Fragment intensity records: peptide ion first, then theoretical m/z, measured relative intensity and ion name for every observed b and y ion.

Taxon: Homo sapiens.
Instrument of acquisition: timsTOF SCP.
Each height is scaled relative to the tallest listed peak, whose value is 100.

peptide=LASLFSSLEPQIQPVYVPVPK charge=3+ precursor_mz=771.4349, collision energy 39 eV
(244.166,44) = y2
(272.160,50) = b3
(385.245,64) = b4
(440.287,77) = y4
(449.773,75) = y8 2+
(532.313,86) = b5
(539.355,57) = y5
(619.345,36) = b6
(682.900,91) = y12 2+
(702.419,86) = y6
(706.377,98) = b7
(801.487,100) = y7
(819.461,51) = b8
(898.540,99) = y8
(948.504,34) = b9
(1026.598,28) = y9
(1173.615,17) = b11
(1286.699,32) = b12
(1414.758,22) = b13

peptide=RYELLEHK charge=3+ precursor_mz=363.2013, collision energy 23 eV
(142.589,3) = y2 2+
(284.172,29) = y2
(320.172,40) = b2
(413.214,35) = y3
(449.214,100) = b3
(526.298,48) = y4
(562.298,8) = b4
(639.382,33) = y5
(675.382,33) = b5
(804.425,22) = b6
(931.488,29) = y7

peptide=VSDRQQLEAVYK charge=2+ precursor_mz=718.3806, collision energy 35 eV
(609.324,100) = y5
(714.353,66) = b6
(956.480,61) = b8
(978.525,46) = y8
(1027.517,53) = b9
(1126.585,75) = b10

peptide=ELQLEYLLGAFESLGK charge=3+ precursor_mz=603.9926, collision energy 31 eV
(404.250,100) = y4
(533.293,38) = y5
(680.361,62) = y6
(751.398,45) = y7
(776.383,76) = b6
(808.420,38) = y8
(921.504,45) = y9

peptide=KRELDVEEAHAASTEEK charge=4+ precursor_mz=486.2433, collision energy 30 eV
(321.682,51) = b5 2+
(436.709,62) = y8 2+
(500.259,85) = b8 2+
(506.246,74) = y4
(527.330,56) = b4
(593.278,43) = y5
(601.270,53) = y11 2+
(639.826,66) = b11 2+
(642.357,100) = b5
(664.315,42) = y6
(735.352,6) = y7
(741.425,86) = b6
(769.384,35) = b14 2+
(870.468,39) = b7

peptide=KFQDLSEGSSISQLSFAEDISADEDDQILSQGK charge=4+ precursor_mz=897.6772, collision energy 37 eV
(532.309,89) = y5
(645.393,34) = y6
(848.415,100) = b7
(888.479,51) = y8
(992.468,43) = b9
(1192.584,17) = b11

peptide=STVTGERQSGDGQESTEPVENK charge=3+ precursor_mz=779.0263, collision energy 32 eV
(389.203,61) = b4
(390.198,55) = y3
(559.757,49) = b11 2+
(575.267,80) = b6
(586.320,47) = y5
(715.362,72) = y6
(716.819,9) = b14 2+
(760.335,84) = b15 2+
(816.410,34) = y7
(859.427,61) = b8
(875.380,64) = b17 2+
(903.442,100) = y8
(946.459,47) = b9
(973.938,45) = y18 2+
(1024.462,57) = y19 2+
(1032.484,45) = y9
(1175.529,45) = b12

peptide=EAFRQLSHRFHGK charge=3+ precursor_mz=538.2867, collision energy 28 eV
(341.193,83) = y3
(504.257,74) = b4
(644.363,61) = y5
(705.363,61) = b11 2+
(733.874,41) = b12 2+
(781.422,100) = y6
(832.431,83) = b7
(868.454,61) = y7